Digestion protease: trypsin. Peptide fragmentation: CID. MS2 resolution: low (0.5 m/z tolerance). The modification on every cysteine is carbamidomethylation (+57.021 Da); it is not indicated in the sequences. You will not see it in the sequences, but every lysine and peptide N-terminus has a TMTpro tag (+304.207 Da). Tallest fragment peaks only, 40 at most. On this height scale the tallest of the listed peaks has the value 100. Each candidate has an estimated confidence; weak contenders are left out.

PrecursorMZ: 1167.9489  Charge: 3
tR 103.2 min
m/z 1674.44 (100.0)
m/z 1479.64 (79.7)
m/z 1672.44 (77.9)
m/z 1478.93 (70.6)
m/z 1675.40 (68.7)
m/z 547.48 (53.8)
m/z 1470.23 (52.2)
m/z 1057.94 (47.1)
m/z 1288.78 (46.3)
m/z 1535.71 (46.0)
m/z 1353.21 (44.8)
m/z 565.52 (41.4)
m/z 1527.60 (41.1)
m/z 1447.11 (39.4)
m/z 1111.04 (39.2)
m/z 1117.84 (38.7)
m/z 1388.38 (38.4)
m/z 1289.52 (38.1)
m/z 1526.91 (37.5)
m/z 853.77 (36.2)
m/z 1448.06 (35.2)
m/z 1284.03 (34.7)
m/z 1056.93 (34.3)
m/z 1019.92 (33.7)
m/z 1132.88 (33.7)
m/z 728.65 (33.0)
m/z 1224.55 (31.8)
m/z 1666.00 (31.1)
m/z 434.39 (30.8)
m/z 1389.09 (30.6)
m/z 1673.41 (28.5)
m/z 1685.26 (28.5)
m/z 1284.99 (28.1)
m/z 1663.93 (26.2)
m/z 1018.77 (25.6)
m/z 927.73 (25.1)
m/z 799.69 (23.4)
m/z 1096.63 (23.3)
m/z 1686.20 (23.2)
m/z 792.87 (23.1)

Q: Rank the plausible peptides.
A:
* ELPGSTELTGSTNLITHYNLEQAYNK	very high

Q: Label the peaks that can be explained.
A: b2 at 547.48; y2 at 565.52; y9 at 1447.11; y9 13C at 1448.06; y8 at 1284.03; y6 at 1056.93; b17-H2O(2+) at 1019.92; y3 at 728.65; b1 at 434.39; y11 at 1685.26; y8 13C at 1284.99; b7 at 1018.77; y5 at 927.73; y4 at 799.69; y11 13C at 1686.20; y10(2+) at 792.87

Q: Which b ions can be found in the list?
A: b1, b2 and b7.

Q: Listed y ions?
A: y2, y3, y4, y5, y6, y8, y9, y10 and y11.

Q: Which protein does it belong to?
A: Mediator of RNA polymerase II transcription subunit 19 (MED19, A0JLT2), residues 70 to 95.

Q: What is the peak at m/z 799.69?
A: The ion at m/z 799.69 is y4, corresponding to the last 4 residues (AYNK), charge 1+.